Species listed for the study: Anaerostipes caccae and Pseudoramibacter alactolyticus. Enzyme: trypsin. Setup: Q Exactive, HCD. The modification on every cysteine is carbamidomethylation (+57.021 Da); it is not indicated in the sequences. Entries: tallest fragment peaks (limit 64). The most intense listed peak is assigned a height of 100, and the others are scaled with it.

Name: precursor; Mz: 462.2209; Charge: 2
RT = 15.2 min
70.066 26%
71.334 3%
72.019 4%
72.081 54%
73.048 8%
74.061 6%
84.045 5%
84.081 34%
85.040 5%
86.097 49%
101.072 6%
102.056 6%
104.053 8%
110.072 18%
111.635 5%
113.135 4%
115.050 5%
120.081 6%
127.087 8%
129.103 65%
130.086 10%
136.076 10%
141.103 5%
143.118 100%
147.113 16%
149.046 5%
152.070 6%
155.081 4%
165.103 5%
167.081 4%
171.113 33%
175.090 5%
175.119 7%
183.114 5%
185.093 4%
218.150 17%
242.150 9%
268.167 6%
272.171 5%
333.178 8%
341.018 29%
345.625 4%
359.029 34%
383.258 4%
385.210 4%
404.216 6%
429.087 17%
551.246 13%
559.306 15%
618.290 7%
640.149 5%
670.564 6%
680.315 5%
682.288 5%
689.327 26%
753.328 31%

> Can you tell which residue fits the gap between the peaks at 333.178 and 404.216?
That is a gap of 71.038, so it matches alanine (A) (residue mass 71.037).

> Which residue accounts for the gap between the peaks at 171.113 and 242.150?
The gap comes to 71.037. The residue that fits is alanine (A), residue mass 71.037.

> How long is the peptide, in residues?
It has 9 residues.

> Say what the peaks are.
72.081 (immonium V), 84.081 (immonium K-NH3), 104.053 (immonium M), 129.103 (y1-H2O), 130.086 (y1-NH3), 143.118 (a2), 147.113 (y1), 171.113 (b2), 218.150 (y2), 242.150 (b3), 333.178 (y3), 404.216 (y4), 551.246 (y5), 618.290 (y6-CH4SO), 682.288 (y6), 689.327 (y7-CH4SO), 753.328 (y7)

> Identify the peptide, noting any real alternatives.
AVAMM[Oxidation]ADAK (probable)